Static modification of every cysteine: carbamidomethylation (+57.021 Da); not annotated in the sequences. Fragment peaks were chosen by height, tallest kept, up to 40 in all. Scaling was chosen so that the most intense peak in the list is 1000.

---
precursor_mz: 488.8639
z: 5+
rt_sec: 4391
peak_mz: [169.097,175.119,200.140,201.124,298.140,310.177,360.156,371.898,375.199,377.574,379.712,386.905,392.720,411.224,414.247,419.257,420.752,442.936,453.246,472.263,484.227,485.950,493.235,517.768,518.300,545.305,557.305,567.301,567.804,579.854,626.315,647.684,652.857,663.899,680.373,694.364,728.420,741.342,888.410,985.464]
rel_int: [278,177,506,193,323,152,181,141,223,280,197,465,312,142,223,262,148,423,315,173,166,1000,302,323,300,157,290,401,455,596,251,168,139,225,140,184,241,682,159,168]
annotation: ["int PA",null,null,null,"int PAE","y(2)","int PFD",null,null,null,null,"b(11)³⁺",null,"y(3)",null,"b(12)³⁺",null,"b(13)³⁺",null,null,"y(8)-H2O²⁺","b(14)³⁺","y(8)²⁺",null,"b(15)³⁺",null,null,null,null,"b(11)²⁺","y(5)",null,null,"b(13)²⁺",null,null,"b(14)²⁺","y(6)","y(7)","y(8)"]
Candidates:
  KQSPPKKPAPVPAEPFDNTTYK (0.90)
Mods: none | Calculated mass: 2439.2798 Da | Precursor mass error: +1.4 ppm | Intensity explained: 55% | Bonds covered: 9 of 21 | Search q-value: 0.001 | Protein: NADH dehydrogenase [ubiquinone] flavoprotein 3, mitochondrial (NDUFV3, P56181) | Residues: 51-72 | Observed mass: 2439.283 Da | Stretches of unproven order: K1-V11, N18-T19, Y21-K22

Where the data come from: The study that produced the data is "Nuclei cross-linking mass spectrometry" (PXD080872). The sample analysed here came from Homo sapiens. Protease: trypsin. The peptide ions were fragmented by HCD; the mass spectrometer was Orbitrap Exploris 480.